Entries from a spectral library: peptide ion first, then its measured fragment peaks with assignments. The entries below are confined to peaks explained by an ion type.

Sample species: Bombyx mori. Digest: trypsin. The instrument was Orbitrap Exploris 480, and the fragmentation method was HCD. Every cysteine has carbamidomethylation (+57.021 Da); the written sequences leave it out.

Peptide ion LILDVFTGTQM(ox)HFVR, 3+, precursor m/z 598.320
158.094 50 y1-NH3
175.120 315 y1
199.182 999 a2
227.177 463 b2
274.189 73 y2
328.189 144 internal LDV
421.259 79 y3
496.246 50 y8++
546.769 100 y9++
705.357 66 y5
769.414 55 y6-CH4SO
833.415 138 y6
927.485 170 y8-CH4SO
934.464 369 y7
991.484 183 y8
1028.537 162 y9-CH4SO
1092.532 147 y9
1175.601 101 y10-CH4SO
1239.608 82 y10
Match probability: 0.99

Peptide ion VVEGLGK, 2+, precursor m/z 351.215
84.045 188 immonium E-H2O
84.081 394 immonium K-NH3
86.097 999 immonium L/I
102.056 158 immonium E
129.103 449 y1-H2O
130.087 158 y1-NH3
147.114 237 y1
171.150 619 a2
186.125 88 y2-H2O
199.146 120 b2
204.136 374 y2
286.142 91 internal VEG
317.221 71 y3
374.242 192 y4
485.275 176 y5-H2O
503.286 346 y5
602.355 223 y6
Match probability: 0.99

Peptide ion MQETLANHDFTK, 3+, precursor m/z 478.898
230.152 309 y2-H2O
243.082 348 b2-NH3
248.162 902 y2
260.109 414 b2
395.233 368 y3
416.705 233 y7++
473.247 279 y8++
510.258 482 y4
643.312 187 y11-H2O++
643.813 305 y11-NH3++
647.320 541 y5
761.360 519 y6
815.382 204 y7-NH3
832.402 999 y7
945.491 378 y8
1046.530 193 y9
Match probability: 0.99

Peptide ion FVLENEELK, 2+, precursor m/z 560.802
120.082 999 immonium F
129.103 300 y1-H2O
130.087 134 y1-NH3
147.114 275 y1
215.141 52 internal LE-CO
219.151 628 a2
243.136 46 internal LE
244.095 60 internal EN
247.146 164 b2
260.199 95 y2
371.233 45 y3-H2O
373.137 70 internal ENE
389.244 40 y3
486.222 53 internal LENE
632.331 105 y5
761.373 143 y6
874.459 438 y7
973.527 56 y8
Match probability: 0.99